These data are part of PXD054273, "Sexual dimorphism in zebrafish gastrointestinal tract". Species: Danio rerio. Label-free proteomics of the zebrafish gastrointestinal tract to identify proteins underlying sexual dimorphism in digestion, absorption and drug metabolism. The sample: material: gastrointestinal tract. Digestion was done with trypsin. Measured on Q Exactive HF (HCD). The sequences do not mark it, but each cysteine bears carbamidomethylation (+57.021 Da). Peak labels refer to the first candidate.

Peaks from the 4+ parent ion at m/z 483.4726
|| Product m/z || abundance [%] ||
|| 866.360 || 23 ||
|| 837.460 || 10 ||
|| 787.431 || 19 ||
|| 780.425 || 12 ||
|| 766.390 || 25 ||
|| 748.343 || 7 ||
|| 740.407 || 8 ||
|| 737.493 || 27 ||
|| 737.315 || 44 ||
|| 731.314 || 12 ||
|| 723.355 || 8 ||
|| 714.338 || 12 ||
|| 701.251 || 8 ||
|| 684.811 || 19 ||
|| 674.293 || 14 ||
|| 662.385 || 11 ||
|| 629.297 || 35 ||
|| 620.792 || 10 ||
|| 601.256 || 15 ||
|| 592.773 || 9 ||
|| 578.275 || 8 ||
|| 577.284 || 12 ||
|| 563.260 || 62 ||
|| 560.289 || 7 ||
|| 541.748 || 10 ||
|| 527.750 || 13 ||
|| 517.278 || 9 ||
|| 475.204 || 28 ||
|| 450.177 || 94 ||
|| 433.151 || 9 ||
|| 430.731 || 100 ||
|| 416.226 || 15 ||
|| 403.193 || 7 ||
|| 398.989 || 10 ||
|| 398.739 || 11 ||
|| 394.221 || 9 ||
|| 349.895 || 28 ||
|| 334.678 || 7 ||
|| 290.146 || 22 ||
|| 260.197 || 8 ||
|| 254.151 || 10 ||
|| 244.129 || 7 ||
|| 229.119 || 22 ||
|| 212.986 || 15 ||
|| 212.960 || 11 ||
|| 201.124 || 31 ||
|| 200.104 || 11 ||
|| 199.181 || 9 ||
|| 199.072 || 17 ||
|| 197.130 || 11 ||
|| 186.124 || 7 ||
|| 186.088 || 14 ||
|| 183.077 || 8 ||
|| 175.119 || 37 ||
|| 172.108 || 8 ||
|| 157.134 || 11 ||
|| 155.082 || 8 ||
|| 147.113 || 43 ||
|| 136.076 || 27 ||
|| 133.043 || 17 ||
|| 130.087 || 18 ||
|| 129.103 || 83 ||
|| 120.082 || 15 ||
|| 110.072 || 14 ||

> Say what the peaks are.
175.119  y1 +R
290.146  y2 +D
450.177  y3 +C
563.260  y4 +L
748.343  y6 +GQ
244.129  b3 +SGV
701.251  b6 +CHC
541.748  b10++
684.811  b13++ +TGQ
433.151  y3-NH3
674.293  y5-NH3
731.314  y6-NH3
254.151  internal PGV
110.072  imm(H)
133.043  imm(C(cam))

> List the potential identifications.
SGVCHCKPGVTGQLCDR (confident, 99%)

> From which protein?
Laminin alpha 4 (lama4, Q2TJF5), residues 223 to 239.

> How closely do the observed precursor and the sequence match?
The theoretical value, m/z 483.4725, yields a relative error of +0.3 ppm.

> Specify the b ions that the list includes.
b3, b6, b10 and b13.